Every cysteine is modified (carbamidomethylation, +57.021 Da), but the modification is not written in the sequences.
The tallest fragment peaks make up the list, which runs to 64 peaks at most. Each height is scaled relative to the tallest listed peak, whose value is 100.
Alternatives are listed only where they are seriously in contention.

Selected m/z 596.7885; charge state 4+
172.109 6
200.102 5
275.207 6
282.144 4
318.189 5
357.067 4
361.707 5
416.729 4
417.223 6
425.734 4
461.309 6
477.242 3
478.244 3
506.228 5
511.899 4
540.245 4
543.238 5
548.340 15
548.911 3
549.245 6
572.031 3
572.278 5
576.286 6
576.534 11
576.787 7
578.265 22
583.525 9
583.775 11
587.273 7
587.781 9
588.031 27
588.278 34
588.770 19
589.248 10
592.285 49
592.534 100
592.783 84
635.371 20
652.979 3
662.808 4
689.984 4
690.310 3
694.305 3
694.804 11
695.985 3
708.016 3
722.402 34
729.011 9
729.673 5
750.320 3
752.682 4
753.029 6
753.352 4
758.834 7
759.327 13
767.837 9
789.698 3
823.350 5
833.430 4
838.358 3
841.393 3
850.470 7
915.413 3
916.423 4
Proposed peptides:
1. QAVEM[Oxidation]KNDKSEEEQSSSSVKK (confident)
Mods: oxidation on M5
Precursor mass error: +3.2 ppm
Cleavages seen: 12 of 20
Assignments: 172.109 [a2] | 200.102 [b2] | 275.207 [y2] | 282.144 [b3-NH3] | 318.189 [y6^2] | 361.707 [y7^2] | 416.729 [y8-H2O^2] | 417.223 [y8-NH3^2] | 425.734 [y8^2] | 461.309 [y4] | 548.340 [y5] | 592.285 [precursor-H2O^4] | 592.534 [precursor-NH3^4] | 592.783 [precursor-NH3^4 13C] | 635.371 [y6] | 652.979 [y17^3] | 662.808 [y12^2] | 694.305 [b12-H2O^2] | 694.804 [b12-NH3^2] | 695.985 [y18^3] | 722.402 [y7] | 729.011 [y19^3] | 752.682 [y20^3] | 758.834 [b13-H2O^2] | 759.327 [b13-NH3^2] | 767.837 [b13^2] | 823.350 [b14-NH3^2] | 833.430 [y8-NH3] | 841.393 [y15^2] | 850.470 [y8]

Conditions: Origin (species): Homo sapiens. Conditions of this sample: material: glioblastoma cell line cells. Precursors were fragmented using HCD.